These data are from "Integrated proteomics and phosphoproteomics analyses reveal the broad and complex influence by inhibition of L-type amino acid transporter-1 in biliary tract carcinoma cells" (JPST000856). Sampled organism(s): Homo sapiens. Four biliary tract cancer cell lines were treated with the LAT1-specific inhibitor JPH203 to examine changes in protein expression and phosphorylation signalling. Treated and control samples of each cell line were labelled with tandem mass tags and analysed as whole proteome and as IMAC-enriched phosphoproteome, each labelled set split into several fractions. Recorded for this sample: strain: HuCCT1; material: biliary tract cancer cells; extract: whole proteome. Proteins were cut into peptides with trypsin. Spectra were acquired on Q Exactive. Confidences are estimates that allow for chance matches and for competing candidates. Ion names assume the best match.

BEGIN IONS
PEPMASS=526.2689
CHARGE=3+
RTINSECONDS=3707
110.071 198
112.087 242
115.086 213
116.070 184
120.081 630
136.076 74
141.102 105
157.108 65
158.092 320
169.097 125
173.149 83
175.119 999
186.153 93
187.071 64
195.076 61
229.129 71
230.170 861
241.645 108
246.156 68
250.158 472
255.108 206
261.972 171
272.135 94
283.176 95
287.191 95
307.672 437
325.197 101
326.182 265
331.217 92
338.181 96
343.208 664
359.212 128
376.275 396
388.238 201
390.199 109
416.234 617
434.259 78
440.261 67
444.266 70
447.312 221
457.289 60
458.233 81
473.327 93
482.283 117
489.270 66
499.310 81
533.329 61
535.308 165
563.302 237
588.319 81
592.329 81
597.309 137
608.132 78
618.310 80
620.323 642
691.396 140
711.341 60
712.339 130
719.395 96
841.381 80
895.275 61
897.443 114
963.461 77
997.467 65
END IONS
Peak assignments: 112.087 = imm(R-NH3), 120.081 = imm(F), 141.102 = int. PA-CO, 157.108 = y1-H2O+, 158.092 = y1-NH3+, 169.097 = int. PA, 175.119 = y1+, 229.129 = y2-NH3+, 230.170 = cleaved tag, 241.645 = y4-NH3++, 246.156 = y2+, 250.158 = y4++, 272.135 = int. DR, 287.191 = b1+, 307.672 = y5++, 325.197 = y3-H2O+, 326.182 = y3-NH3+, 343.208 = y3+, 388.238 = a2+, 416.234 = b2+, 482.283 = y4-NH3+, 499.310 = y4+, 535.308 = a3+, 563.302 = b3+, 592.329 = a4+, 597.309 = y5-NH3+, 620.323 = b4+, 691.396 = a5+, 712.339 = y6-NH3+, 719.395 = b5+, 841.381 = y7-NH3+, 963.461 = b7+, 997.467 = y9-NH3+
Putative IDs:
1. [TMT6plex]-GEFGVEDDRPAR, 99%
Modifications: a TMT 6/10/11-plex tag on the N-terminus
Formula: C64[13C]4H106N19[15N]O23
Theoretical neutral mass: 1575.7844 Da
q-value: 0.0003
Protein: GRIP and coiled-coil domain-containing protein 1 (GCC1, Q96CN9)
Organism: Homo sapiens
Precursor neutral mass: 1575.785 Da
Residues whose order the peaks leave open: E6-D7